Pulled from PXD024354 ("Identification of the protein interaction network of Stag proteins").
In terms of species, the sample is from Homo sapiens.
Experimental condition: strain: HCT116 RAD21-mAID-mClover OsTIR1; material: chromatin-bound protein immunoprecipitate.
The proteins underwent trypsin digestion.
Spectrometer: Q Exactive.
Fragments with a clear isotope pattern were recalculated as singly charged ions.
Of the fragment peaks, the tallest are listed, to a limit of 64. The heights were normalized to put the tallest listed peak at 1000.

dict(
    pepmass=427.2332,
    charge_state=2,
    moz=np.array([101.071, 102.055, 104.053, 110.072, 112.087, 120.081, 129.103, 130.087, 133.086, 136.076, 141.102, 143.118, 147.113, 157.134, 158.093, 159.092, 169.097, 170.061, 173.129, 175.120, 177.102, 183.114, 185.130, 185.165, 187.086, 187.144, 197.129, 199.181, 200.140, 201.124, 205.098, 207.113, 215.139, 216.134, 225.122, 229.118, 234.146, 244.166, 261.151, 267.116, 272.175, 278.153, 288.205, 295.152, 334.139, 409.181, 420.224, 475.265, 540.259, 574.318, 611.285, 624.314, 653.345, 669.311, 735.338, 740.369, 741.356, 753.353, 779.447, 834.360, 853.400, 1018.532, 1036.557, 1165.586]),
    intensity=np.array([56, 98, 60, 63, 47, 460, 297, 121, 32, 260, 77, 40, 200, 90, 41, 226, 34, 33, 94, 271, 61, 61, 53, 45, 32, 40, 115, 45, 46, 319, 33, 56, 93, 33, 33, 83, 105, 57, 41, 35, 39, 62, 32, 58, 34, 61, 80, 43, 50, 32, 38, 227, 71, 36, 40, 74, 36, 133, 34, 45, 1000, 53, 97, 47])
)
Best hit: LSLMYAR
Confidence: 98%
Runners-up: none found
Modifications: none; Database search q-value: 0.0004; Residues whose order the peaks leave open: M4-A6
Marked peaks: 104.053 = immonium M, 112.087 = immonium R-NH3, 136.076 = immonium Y, 158.093 = y1-NH3, 173.129 = a2, 175.120 = y1, 183.114 = b2-H2O, 201.124 = b2, 540.259 = y4, 653.345 = y5, 740.369 = y6